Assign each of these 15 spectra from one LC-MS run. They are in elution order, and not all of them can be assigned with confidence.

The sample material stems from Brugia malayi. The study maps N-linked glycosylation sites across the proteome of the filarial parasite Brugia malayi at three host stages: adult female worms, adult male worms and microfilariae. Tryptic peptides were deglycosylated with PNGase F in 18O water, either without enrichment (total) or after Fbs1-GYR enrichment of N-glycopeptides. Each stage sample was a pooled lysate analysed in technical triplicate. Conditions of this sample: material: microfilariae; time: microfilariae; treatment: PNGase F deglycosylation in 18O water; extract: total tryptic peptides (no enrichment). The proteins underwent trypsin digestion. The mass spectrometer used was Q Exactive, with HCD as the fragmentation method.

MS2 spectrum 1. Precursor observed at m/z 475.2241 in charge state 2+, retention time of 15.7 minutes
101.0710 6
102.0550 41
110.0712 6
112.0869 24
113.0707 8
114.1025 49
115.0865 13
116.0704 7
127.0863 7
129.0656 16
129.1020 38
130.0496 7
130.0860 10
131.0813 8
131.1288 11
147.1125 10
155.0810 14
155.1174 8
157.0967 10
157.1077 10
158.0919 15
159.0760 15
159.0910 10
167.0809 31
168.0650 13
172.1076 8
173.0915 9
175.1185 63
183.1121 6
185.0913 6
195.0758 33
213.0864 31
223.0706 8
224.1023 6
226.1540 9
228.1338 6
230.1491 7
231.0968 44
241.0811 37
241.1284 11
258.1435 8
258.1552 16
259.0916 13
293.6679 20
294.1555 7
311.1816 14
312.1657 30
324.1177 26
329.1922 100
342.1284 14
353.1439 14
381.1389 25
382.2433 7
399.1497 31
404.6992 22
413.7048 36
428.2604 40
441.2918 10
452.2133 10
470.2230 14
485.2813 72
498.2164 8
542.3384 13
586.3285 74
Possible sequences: unknown

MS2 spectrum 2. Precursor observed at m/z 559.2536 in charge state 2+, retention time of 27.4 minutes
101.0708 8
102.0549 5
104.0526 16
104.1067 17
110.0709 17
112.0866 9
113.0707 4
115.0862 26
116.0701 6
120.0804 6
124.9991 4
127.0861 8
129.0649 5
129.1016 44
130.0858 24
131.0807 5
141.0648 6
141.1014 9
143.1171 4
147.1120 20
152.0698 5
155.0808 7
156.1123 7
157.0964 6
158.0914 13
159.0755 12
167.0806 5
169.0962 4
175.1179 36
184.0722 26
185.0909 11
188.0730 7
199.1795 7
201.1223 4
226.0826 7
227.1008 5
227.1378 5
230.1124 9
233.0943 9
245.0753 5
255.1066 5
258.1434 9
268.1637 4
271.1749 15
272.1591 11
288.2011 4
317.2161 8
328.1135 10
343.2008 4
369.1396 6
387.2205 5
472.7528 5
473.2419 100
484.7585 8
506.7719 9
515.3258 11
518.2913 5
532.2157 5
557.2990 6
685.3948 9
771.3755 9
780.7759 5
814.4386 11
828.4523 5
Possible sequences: no confident match

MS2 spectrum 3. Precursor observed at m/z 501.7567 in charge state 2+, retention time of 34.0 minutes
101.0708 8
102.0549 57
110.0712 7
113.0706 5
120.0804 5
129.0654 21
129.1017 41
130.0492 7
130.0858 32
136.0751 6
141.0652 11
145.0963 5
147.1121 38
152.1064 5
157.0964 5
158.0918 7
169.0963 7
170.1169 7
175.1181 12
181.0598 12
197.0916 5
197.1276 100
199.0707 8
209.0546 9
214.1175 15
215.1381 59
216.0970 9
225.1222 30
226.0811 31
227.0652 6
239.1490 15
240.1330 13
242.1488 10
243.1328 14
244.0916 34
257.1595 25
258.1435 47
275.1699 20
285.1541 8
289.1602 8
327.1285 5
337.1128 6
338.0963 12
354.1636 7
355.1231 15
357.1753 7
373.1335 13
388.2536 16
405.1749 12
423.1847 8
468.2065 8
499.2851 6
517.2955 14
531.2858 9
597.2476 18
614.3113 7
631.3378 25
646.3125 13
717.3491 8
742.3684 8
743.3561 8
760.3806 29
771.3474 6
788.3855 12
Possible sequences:
1. ELENEIQK (prob. 98%)
Calculated mass: 1001.5029 Da; Order not fixed by the main ion series: E1-L2
Assigned peaks:
101.0708 8 Q immonium
102.0549 57 a1
110.0712 7 ?
113.0706 5 ?
120.0804 5 ?
129.0654 21 ?
129.1017 41 y1-H2O
130.0492 7 ?
130.0858 32 y1-NH3
136.0751 6 ?
141.0652 11 ?
145.0963 5 ?
147.1121 38 y1
152.1064 5 ?
157.0964 5 ?
158.0918 7 ?
169.0963 7 ?
170.1169 7 ?
175.1181 12 ?
181.0598 12 ?
197.0916 5 ?
197.1276 100 ?
199.0707 8 ?
209.0546 9 ?
214.1175 15 ?
215.1381 59 a2
216.0970 9 int. EN-CO
225.1222 30 b2-H2O
226.0811 31 int. EN-H2O
227.0652 6 ?
239.1490 15 ?
240.1330 13 ?
242.1488 10 int. IQ
243.1328 14 b2
244.0916 34 int. EN
257.1595 25 y2-H2O
258.1435 47 y2-NH3
275.1699 20 y2
285.1541 8 ?
289.1602 8 ?
327.1285 5 ?
337.1128 6 ?
338.0963 12 ?
354.1636 7 b3-H2O
355.1231 15 int. ENE-H2O
357.1753 7 int. LEN
373.1335 13 int. ENE
388.2536 16 y3
405.1749 12 ?
423.1847 8 ?
468.2065 8 b4-H2O
499.2851 6 y4-H2O
517.2955 14 y4
531.2858 9 ?
597.2476 18 b5-H2O
614.3113 7 y5-NH3
631.3378 25 y5
646.3125 13 ?
717.3491 8 ?
742.3684 8 y6-H2O
743.3561 8 y6-NH3
760.3806 29 y6
771.3474 6 ?
788.3855 12 ?

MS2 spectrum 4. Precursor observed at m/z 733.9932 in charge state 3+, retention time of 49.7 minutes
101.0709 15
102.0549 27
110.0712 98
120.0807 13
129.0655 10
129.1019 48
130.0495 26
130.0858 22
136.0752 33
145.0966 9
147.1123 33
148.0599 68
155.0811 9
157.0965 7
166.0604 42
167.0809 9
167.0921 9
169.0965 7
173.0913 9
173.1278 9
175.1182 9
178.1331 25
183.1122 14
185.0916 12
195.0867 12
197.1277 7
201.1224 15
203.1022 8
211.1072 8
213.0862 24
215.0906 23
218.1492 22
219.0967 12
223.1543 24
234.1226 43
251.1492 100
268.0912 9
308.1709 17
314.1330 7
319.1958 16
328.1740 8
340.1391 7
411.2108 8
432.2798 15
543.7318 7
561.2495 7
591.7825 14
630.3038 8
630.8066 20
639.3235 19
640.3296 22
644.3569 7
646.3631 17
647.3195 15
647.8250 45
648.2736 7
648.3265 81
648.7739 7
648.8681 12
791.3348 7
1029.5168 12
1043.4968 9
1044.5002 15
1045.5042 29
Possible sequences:
1. KSDTEETETTEVDSTATVGAE (prob. 90%)
Calculated mass: 2198.9550 Da; Order not fixed by the main ion series: K1-E5, E6-T7, E8-G19
Assigned peaks:
101.0709 15 ?
102.0549 27 E immonium
110.0712 98 ?
120.0807 13 ?
129.0655 10 ?
129.1019 48 ?
130.0495 26 y1-H2O
130.0858 22 ?
136.0752 33 ?
145.0966 9 ?
147.1123 33 ?
148.0599 68 y1
155.0811 9 ?
157.0965 7 ?
166.0604 42 ?
167.0809 9 ?
167.0921 9 ?
169.0965 7 ?
173.0913 9 ?
173.1278 9 ?
175.1182 9 ?
178.1331 25 ?
183.1122 14 ?
185.0916 12 ?
195.0867 12 ?
197.1277 7 ?
201.1224 15 ?
203.1022 8 ?
211.1072 8 ?
213.0862 24 ?
215.0906 23 ?
218.1492 22 ?
219.0967 12 y2
223.1543 24 ?
234.1226 43 ?
251.1492 100 ?
268.0912 9 ?
308.1709 17 ?
314.1330 7 b3-NH3
319.1958 16 ?
328.1740 8 ?
340.1391 7 ?
411.2108 8 ?
432.2798 15 ?
543.7318 7 ?
561.2495 7 b5
591.7825 14 ?
630.3038 8 y7-H2O
630.8066 20 ?
639.3235 19 ?
640.3296 22 ?
644.3569 7 ?
646.3631 17 ?
647.3195 15 ?
647.8250 45 ?
648.2736 7 ?
648.3265 81 ?
648.7739 7 ?
648.8681 12 ?
791.3348 7 b7
1029.5168 12 ?
1043.4968 9 ?
1044.5002 15 ?
1045.5042 29 ?

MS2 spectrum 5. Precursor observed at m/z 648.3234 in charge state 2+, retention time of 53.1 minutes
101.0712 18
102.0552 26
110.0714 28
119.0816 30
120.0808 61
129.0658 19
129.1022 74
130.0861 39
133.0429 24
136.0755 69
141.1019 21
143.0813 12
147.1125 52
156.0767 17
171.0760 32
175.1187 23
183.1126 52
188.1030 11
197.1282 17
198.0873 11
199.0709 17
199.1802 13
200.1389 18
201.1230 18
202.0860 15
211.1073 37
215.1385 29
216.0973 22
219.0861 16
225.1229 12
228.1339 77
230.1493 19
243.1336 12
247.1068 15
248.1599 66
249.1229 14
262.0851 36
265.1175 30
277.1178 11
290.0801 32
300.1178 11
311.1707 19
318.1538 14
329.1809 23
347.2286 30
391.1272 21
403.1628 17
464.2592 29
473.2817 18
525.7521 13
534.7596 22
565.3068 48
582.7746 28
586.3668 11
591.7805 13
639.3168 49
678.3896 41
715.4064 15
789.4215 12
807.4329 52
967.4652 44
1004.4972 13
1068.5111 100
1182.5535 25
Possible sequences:
1. LNDHDDILNAR (prob. 55%)
Assigned peaks:
101.0712 18 ?
102.0552 26 ?
110.0714 28 H immonium
119.0816 30 ?
120.0808 61 ?
129.0658 19 ?
129.1022 74 ?
130.0861 39 ?
133.0429 24 ?
136.0755 69 ?
141.1019 21 ?
143.0813 12 ?
147.1125 52 ?
156.0767 17 ?
171.0760 32 ?
175.1187 23 y1
183.1126 52 ?
188.1030 11 ?
197.1282 17 ?
198.0873 11 ?
199.0709 17 ?
199.1802 13 ?
200.1389 18 a2
201.1230 18 ?
202.0860 15 ?
211.1073 37 b2-NH3
215.1385 29 ?
216.0973 22 ?
219.0861 16 ?
225.1229 12 ?
228.1339 77 b2
230.1493 19 ?
243.1336 12 ?
247.1068 15 ?
248.1599 66 ?
249.1229 14 ?
262.0851 36 ?
265.1175 30 ?
277.1178 11 ?
290.0801 32 ?
300.1178 11 ?
311.1707 19 ?
318.1538 14 ?
329.1809 23 ?
347.2286 30 ?
391.1272 21 ?
403.1628 17 ?
464.2592 29 ?
473.2817 18 y4
525.7521 13 b9^2
534.7596 22 y9^2
565.3068 48 ?
582.7746 28 y10-H2O^2
586.3668 11 y5
591.7805 13 y10^2
639.3168 49 prec-H2O^2
678.3896 41 ?
715.4064 15 ?
789.4215 12 ?
807.4329 52 ?
967.4652 44 ?
1004.4972 13 ?
1068.5111 100 y9
1182.5535 25 y10

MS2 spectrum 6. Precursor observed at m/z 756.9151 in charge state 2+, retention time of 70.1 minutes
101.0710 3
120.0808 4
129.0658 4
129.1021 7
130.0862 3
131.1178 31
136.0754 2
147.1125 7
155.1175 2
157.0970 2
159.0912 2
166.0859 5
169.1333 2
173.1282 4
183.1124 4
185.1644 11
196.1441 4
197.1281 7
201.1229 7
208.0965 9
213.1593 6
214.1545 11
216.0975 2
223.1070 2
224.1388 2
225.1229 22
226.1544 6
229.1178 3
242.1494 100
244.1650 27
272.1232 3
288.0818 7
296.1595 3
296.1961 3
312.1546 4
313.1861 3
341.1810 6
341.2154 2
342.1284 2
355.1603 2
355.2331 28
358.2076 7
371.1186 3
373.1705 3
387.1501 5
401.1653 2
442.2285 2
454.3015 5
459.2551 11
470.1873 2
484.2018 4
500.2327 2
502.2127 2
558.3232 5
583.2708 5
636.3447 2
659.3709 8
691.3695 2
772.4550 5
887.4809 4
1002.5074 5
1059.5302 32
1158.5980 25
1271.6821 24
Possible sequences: unknown

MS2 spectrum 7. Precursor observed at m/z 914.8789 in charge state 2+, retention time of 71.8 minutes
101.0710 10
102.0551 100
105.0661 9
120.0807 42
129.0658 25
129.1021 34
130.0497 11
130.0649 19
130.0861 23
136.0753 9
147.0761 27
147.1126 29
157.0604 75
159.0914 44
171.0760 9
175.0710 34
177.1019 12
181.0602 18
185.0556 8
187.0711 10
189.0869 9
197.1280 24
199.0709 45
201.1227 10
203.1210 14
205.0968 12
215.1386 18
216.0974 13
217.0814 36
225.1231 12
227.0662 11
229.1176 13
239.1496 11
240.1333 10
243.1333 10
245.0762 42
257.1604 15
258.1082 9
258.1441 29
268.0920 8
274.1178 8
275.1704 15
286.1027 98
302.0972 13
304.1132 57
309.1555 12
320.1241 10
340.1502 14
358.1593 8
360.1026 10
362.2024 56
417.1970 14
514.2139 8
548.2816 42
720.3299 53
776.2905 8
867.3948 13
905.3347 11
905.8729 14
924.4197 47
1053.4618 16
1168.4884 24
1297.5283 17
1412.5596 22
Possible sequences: none found

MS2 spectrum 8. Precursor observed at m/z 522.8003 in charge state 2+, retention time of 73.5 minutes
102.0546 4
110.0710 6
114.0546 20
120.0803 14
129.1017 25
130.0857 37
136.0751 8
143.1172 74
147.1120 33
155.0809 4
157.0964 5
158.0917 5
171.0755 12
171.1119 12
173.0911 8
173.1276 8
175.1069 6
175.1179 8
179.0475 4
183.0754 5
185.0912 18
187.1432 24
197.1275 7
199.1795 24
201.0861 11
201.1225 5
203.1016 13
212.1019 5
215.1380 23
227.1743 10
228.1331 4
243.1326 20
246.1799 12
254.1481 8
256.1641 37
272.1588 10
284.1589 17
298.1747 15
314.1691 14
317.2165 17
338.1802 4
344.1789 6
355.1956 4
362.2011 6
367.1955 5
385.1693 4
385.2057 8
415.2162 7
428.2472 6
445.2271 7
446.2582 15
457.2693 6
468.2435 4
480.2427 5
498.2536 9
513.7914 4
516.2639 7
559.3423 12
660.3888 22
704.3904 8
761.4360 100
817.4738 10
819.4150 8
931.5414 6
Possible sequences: no peptide assigned

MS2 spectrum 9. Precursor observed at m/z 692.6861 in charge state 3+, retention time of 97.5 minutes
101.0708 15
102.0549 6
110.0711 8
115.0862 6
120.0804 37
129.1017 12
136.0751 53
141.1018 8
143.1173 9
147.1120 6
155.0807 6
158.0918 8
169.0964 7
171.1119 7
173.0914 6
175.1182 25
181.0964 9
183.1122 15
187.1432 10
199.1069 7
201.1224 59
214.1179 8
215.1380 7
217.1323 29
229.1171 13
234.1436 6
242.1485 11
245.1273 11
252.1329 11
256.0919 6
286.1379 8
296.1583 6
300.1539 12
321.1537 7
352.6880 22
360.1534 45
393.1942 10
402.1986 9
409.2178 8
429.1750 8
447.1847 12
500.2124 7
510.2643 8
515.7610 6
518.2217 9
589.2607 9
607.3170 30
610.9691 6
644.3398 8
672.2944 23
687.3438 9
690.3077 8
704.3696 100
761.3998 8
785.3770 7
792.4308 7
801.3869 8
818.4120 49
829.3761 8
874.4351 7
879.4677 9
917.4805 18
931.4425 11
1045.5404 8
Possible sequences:
1. DLPFDSAATLQVNPPTAYR (prob. 99%)
Calculated mass: 2075.0324 Da; Order not fixed by the main ion series: D1-L2, P3-L10, A17-Y18
Assigned peaks:
101.0708 15 Q immonium
102.0549 6 ?
110.0711 8 ?
115.0862 6 ?
120.0804 37 F immonium
129.1017 12 ?
136.0751 53 Y immonium
141.1018 8 ?
143.1173 9 ?
147.1120 6 ?
155.0807 6 int. AT-H2O
158.0918 8 y1-NH3
169.0964 7 ?
171.1119 7 int. PT-CO
173.0914 6 int. AT
175.1182 25 y1
181.0964 9 int. PT-H2O
183.1122 15 ?
187.1432 10 int. TL-CO
199.1069 7 int. PT
201.1224 59 a2
214.1179 8 int. VN
215.1380 7 int. TL
217.1323 29 int. PF-CO
229.1171 13 b2
234.1436 6 ?
242.1485 11 int. LQ
245.1273 11 int. PF
252.1329 11 ?
256.0919 6 ?
286.1379 8 ?
296.1583 6 int. PPT
300.1539 12 ?
321.1537 7 y2-NH3
352.6880 22 y6^2
360.1534 45 int. PFD
393.1942 10 ?
402.1986 9 ?
409.2178 8 y3
429.1750 8 ?
447.1847 12 int. PFDS
500.2124 7 ?
510.2643 8 y4
515.7610 6 ?
518.2217 9 int. PFDSA
589.2607 9 int. PFDSAA
607.3170 30 y5
610.9691 6 ?
644.3398 8 ?
672.2944 23 ?
687.3438 9 y6-NH3
690.3077 8 ?
704.3696 100 y6
761.3998 8 ?
785.3770 7 ?
792.4308 7 ?
801.3869 8 y7-NH3
818.4120 49 y7
829.3761 8 ?
874.4351 7 ?
879.4677 9 ?
917.4805 18 y8
931.4425 11 ?
1045.5404 8 y9

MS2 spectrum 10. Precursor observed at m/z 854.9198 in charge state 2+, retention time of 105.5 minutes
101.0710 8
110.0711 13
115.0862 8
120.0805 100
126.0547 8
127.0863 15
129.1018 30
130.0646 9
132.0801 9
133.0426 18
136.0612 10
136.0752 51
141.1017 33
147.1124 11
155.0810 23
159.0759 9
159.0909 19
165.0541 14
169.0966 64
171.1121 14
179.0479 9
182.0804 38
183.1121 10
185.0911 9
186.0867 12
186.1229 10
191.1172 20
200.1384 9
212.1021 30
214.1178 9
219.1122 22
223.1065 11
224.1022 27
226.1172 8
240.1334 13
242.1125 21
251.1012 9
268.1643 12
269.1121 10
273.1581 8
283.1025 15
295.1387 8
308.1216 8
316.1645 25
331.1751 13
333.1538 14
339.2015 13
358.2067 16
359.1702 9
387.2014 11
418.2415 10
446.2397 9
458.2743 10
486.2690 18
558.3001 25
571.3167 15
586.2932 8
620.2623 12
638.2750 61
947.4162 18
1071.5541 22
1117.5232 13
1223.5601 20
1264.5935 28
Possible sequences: unidentified

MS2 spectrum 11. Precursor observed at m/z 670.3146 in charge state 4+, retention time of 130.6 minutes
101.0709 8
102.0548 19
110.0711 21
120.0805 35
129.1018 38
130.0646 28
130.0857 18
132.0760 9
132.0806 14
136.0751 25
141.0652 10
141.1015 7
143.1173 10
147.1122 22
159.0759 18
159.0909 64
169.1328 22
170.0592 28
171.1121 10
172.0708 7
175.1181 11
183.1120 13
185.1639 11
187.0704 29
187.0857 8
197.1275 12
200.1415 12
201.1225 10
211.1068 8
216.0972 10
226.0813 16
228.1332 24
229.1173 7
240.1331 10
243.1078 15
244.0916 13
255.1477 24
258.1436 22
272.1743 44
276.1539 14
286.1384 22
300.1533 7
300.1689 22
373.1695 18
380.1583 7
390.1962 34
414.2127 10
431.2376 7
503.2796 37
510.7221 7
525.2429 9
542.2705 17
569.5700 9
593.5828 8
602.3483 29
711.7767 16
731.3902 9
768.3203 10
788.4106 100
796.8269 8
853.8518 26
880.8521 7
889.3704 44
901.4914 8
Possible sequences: no reliable match

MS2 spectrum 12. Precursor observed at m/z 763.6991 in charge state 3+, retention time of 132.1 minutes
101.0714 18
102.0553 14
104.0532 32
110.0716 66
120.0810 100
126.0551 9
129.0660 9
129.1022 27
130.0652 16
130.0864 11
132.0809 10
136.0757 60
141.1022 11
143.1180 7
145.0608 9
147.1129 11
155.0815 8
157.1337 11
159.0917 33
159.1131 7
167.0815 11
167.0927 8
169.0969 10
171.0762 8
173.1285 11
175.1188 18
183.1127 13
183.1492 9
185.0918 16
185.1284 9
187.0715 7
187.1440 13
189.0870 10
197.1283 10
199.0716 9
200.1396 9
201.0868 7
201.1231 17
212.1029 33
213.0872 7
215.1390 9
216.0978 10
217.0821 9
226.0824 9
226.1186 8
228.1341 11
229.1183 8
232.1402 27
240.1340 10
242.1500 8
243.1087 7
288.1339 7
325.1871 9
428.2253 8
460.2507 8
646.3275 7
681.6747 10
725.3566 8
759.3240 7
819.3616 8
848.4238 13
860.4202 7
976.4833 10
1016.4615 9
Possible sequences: no reliable match

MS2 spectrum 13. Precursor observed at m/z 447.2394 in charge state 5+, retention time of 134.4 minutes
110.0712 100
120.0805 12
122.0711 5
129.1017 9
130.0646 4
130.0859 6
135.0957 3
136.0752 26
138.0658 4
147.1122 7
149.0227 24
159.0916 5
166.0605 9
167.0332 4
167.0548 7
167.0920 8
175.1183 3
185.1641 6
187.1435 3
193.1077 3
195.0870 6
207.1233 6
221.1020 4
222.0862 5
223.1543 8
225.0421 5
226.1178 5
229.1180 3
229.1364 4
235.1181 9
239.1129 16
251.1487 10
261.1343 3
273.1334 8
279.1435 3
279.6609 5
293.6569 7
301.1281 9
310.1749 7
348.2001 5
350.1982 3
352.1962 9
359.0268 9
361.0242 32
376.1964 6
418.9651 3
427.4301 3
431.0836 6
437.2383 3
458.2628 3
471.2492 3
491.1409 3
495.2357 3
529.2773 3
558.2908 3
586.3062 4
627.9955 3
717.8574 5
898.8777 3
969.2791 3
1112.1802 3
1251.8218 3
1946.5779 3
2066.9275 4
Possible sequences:
1. THLPHLVNDRPQYTIHYK (prob. 90%)
Calculated mass: 2231.1600 Da; Order not fixed by the main ion series: T1-H2, P4-H5, N8-T14, I15-H16
Assigned peaks:
110.0712 100 H immonium
120.0805 12 ?
122.0711 5 ?
129.1017 9 y1-H2O
130.0646 4 ?
130.0859 6 y1-NH3
135.0957 3 ?
136.0752 26 Y immonium
138.0658 4 ?
147.1122 7 y1
149.0227 24 ?
159.0916 5 ?
166.0605 9 ?
167.0332 4 ?
167.0548 7 ?
167.0920 8 ?
175.1183 3 ?
185.1641 6 ?
187.1435 3 ?
193.1077 3 ?
195.0870 6 ?
207.1233 6 ?
221.1020 4 b2-H2O
222.0862 5 ?
223.1543 8 ?
225.0421 5 ?
226.1178 5 ?
229.1180 3 ?
229.1364 4 ?
235.1181 9 ?
239.1129 16 b2
251.1487 10 ?
261.1343 3 ?
273.1334 8 ?
279.1435 3 ?
279.6609 5 ?
293.6569 7 b5^2
301.1281 9 ?
310.1749 7 y2
348.2001 5 int. HLP
350.1982 3 b6^2
352.1962 9 b3
359.0268 9 ?
361.0242 32 ?
376.1964 6 ?
418.9651 3 ?
427.4301 3 ?
431.0836 6 ?
437.2383 3 ?
458.2628 3 ?
471.2492 3 ?
491.1409 3 ?
495.2357 3 ?
529.2773 3 ?
558.2908 3 b14^3
586.3062 4 b5
627.9955 3 ?
717.8574 5 y11^2
898.8777 3 ?
969.2791 3 ?
1112.1802 3 ?
1251.8218 3 ?
1946.5779 3 ?
2066.9275 4 ?

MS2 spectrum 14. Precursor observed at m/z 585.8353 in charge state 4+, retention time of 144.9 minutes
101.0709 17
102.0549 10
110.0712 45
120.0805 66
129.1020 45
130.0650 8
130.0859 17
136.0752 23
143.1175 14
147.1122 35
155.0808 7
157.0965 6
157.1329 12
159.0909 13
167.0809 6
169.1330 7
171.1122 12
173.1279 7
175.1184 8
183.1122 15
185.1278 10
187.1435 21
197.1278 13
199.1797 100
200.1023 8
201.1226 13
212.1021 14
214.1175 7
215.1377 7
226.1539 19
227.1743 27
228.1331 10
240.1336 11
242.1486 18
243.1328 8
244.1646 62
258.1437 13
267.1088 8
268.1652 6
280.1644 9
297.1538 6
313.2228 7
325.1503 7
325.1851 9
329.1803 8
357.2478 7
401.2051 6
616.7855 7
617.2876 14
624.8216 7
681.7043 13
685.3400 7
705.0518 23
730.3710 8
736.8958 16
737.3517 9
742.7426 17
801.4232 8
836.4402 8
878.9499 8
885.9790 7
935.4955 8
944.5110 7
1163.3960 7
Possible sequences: no reliable match

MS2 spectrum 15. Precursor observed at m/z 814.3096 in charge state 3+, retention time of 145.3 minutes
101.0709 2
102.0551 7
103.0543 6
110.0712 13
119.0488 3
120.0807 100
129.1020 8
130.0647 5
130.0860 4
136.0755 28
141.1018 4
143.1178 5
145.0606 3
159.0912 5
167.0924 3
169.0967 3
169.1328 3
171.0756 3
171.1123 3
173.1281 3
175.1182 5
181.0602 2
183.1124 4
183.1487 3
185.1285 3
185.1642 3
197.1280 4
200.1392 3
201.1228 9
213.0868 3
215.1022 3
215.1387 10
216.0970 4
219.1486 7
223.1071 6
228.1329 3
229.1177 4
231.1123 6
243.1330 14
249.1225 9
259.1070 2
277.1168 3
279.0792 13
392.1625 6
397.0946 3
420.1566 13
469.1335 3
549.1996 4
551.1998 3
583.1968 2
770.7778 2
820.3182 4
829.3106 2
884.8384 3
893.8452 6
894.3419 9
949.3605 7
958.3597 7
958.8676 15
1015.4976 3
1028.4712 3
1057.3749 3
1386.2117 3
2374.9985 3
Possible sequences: no confident match